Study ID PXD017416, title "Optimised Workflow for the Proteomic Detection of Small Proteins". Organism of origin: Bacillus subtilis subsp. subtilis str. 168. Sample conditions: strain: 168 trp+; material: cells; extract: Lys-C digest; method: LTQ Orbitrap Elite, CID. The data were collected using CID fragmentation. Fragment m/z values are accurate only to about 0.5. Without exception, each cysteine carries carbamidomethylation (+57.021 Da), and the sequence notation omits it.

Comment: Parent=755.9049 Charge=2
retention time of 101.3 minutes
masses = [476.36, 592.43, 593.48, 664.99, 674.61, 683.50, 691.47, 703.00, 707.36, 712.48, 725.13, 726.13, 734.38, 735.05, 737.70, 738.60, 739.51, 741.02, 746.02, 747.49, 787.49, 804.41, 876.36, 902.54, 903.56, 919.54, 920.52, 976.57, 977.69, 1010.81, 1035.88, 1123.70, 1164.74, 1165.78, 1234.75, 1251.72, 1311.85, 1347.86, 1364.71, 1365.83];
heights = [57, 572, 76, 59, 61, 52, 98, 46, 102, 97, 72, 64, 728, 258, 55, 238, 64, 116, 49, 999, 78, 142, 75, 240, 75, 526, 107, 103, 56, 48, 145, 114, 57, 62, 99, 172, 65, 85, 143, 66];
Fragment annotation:
592.43: y5
707.36: y6 +D
1035.88: y9 +SQI
1311.85: y11 +YL
476.36: b3 +(+43.01)-RYL
691.47: b5 +SQ
804.41: b6 +I
919.54: b7 +D
976.57: b8 +G
1123.70: b9 +F
1251.72: b10 +Q
1364.71: b11 +L
787.49: b6-17
902.54: b7-17
1234.75: b10-17
1347.86: b11-17
593.48: y5 13C
903.56: b7-17 13C
920.52: b7 13C
977.69: b8 13C
1365.83: b11 13C
Proposed sequence: (+43.01)-RYLSQIDGFQLK
Chance of being right: 75%
Next best: -
Observed mass: 1509.795 Da